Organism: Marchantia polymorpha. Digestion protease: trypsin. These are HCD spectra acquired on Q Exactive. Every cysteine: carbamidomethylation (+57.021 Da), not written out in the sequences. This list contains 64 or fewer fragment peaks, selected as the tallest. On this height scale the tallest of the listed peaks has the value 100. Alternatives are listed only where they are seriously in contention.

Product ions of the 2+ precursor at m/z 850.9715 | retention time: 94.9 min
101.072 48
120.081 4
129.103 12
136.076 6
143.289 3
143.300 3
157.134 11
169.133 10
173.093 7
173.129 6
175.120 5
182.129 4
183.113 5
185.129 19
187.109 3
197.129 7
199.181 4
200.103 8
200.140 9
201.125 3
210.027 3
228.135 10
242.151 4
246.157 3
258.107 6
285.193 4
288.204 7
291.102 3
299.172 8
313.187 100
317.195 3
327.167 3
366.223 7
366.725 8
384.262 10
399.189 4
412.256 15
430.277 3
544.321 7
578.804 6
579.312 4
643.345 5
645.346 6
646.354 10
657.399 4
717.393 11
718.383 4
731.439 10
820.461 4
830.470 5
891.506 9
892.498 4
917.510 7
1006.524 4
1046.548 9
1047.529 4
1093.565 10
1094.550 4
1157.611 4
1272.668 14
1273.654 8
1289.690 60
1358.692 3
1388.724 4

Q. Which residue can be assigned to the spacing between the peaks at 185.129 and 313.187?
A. A gap of 128.058 fits glutamine (Q), residue mass 128.059.

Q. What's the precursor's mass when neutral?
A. Subtract 1.00728 from the m/z and multiply the result by 2: 1699.928 Da.

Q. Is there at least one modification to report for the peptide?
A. No, none.

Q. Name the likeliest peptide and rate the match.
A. IAQVPVSDAYLGRVVN
Confidence: 99%

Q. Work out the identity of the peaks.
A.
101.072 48 imm. Q
120.081 4 none
129.103 12 none
136.076 6 imm. Y
143.289 3 none
143.300 3 none
157.134 11 a2
169.133 10 internal VP-CO
173.093 7 none
173.129 6 none
175.120 5 none
182.129 4 none
183.113 5 none
185.129 19 b2
187.109 3 internal VS
197.129 7 internal VP
199.181 4 none
200.103 8 internal AQ
200.140 9 internal QV-CO
201.125 3 none
210.027 3 none
228.135 10 internal QV
242.151 4 none
246.157 3 none
258.107 6 none
285.193 4 a3
288.204 7 none
291.102 3 none
299.172 8 internal AQV
313.187 100 b3
317.195 3 none
327.167 3 none
366.223 7 none
366.725 8 none
384.262 10 a4
399.189 4 internal PVSD
412.256 15 b4
430.277 3 none
544.321 7 y5
578.804 6 none
579.312 4 none
643.345 5 none
645.346 6 y12++
646.354 10 none
657.399 4 y6
717.393 11 none
718.383 4 none
731.439 10 none
820.461 4 y7
830.470 5 none
891.506 9 y8
892.498 4 none
917.510 7 none
1006.524 4 y9
1046.548 9 none
1047.529 4 none
1093.565 10 y10
1094.550 4 none
1157.611 4 b11
1272.668 14 y12-NH3
1273.654 8 none
1289.690 60 y12
1358.692 3 none
1388.724 4 none

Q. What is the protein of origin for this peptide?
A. ATP synthase subunit alpha, chloroplastic (atpA, A0A2Z6DT34), residues 95 to 110.